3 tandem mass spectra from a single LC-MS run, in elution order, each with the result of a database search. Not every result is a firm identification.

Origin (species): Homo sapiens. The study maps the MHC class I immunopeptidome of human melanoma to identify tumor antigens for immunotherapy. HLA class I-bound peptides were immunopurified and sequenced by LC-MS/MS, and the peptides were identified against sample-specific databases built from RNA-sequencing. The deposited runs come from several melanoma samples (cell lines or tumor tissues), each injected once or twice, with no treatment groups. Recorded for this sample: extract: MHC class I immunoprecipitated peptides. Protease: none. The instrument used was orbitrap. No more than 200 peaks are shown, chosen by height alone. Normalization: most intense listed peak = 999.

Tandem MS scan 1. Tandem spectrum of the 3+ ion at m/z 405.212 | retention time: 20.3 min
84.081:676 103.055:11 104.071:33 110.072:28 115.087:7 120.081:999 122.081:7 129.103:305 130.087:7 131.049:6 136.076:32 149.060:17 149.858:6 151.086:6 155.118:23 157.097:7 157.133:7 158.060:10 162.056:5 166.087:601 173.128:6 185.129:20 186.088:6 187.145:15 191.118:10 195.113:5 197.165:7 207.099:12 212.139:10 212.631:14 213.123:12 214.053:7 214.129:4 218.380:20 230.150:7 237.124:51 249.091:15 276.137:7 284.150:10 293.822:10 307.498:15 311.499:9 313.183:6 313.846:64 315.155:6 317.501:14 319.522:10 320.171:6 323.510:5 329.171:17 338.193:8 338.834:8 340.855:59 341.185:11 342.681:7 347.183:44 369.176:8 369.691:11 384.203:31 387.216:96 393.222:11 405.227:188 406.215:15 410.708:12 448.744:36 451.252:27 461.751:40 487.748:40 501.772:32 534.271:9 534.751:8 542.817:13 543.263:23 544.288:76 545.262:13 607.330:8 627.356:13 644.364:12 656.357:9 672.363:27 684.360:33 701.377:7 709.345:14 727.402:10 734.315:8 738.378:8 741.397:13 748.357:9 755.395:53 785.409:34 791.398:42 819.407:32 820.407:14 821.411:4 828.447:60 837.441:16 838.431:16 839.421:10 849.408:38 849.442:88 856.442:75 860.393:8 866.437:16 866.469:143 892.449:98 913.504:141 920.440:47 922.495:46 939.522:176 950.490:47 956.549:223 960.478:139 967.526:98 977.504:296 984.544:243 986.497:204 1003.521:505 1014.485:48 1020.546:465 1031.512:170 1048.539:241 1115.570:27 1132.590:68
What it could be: {"KTM[+15.9949]KMRGQAF": "98%"}
PTMs: oxidation on M3 | Molecular formula: C51H88N16O14S2 | Matched intensity: 52%
Assigned peaks: 166.087 y1, 237.124 y2, 709.345 y6, 837.441 y7, 543.263 y9++, 230.150 b2, 849.442 b7, 977.504 b8, 1048.539 b9, 410.708 y7-NH3++, 534.751 y9-NH3++, 212.139 b2-H2O, 213.123 b2-NH3, 913.504 b8-CH4SO, 960.478 b8-NH3, 984.544 b9-CH4SO, 1031.512 b9-NH3, 1020.546 a9, 84.081 imm(K-NH3), 120.081 imm(F), 214.129 b2-NH3 isotope

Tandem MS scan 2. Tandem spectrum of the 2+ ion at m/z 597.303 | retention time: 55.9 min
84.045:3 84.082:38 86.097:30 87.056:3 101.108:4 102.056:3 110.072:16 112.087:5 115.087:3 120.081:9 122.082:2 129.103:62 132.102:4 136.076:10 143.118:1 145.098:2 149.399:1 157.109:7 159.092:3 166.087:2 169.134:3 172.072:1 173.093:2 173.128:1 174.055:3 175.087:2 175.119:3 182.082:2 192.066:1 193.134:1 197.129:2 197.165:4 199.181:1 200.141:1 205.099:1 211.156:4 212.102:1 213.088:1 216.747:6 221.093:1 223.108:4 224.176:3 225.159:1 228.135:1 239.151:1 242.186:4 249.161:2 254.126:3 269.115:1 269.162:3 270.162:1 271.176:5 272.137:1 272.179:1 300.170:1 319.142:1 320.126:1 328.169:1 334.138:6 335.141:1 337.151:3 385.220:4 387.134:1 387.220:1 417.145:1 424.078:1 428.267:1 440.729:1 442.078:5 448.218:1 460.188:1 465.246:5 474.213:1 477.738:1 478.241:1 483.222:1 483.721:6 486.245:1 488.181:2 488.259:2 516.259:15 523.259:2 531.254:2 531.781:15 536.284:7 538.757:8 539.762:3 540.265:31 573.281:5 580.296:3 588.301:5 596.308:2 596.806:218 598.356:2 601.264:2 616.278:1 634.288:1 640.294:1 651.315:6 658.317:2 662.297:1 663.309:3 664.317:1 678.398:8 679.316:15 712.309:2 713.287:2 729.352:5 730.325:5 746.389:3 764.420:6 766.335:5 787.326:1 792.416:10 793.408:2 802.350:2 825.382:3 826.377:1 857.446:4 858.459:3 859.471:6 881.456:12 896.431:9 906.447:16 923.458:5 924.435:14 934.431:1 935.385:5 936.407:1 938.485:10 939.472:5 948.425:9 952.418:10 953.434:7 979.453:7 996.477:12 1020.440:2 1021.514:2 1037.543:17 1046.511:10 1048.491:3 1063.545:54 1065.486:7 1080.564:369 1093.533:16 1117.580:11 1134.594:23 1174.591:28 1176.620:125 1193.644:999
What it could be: {"KLWDDAKNGF": "60%", "other": "40%"}
Assigned peaks: 166.087 y1, 223.108 y2, 337.151 y3, 465.246 y4, 536.284 y5, 651.315 y6, 766.335 y7, 952.418 y8, 1065.486 y9, 242.186 b2, 428.267 b3, 658.317 b5, 729.352 b6, 857.446 b7, 486.245 b8++, 319.142 y3-H2O, 320.126 y3-NH3, 448.218 y4-NH3, 634.288 y6-NH3, 935.385 y8-NH3, 1048.491 y9-NH3, 224.176 b2-H2O, 225.159 b2-NH3, 477.738 b8-NH3++, 101.108 a1, 588.301 precursor-H2O++, 84.082 imm(K-NH3), 86.097 imm(L/I), 87.056 imm(N), 120.081 imm(F), 159.092 imm(W)

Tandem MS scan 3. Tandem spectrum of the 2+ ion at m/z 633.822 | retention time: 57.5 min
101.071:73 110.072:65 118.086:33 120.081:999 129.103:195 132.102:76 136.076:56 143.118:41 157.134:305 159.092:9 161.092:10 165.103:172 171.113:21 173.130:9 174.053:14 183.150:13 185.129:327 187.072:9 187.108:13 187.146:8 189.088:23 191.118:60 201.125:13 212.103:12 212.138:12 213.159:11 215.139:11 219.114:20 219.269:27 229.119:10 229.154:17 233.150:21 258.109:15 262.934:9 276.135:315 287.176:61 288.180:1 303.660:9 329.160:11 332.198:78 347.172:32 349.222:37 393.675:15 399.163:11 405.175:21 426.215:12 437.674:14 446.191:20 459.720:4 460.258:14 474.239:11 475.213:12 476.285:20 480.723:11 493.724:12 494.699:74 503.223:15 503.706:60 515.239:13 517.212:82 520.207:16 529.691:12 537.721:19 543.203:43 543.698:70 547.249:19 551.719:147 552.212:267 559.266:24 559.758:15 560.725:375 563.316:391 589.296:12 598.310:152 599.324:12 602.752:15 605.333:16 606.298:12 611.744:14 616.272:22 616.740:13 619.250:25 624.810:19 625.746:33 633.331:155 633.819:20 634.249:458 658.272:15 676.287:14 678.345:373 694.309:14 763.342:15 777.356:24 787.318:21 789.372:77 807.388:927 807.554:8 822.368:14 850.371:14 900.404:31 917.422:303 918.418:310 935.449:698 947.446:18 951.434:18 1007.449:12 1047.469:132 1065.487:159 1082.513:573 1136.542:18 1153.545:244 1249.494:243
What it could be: {"LAFQEDSRSTL": "99%"}
PTMs: none | Molecular formula: C54H87N15O20 | Matched intensity: 64%
Assigned peaks: 132.102 y1, 233.150 y2, 476.285 y4, 563.316 y5, 678.345 y6, 807.388 y7, 935.449 y8, 1082.513 y9, 1153.545 y10, 185.129 b2, 332.198 b3, 460.258 b4, 589.296 b5, 947.446 b8, 474.239 b8++, 215.139 y2-H2O, 789.372 y7-H2O, 917.422 y8-H2O, 918.418 y8-NH3, 459.720 y8-NH3++, 1065.487 y9-NH3, 1136.542 y10-NH3, 559.266 b10-H2O++, 559.758 b10-NH3++, 157.134 a2, 624.810 precursor-H2O++, 633.819 precursor++, 161.092 int ST-CO, 189.088 int ST, 191.118 int AF-CO, 219.114 int AF, 258.109 int QE, 276.135 int FQ, 347.172 int AFQ, 405.175 int FQE, 520.207 int FQED, 101.071 imm(Q), 120.081 imm(F)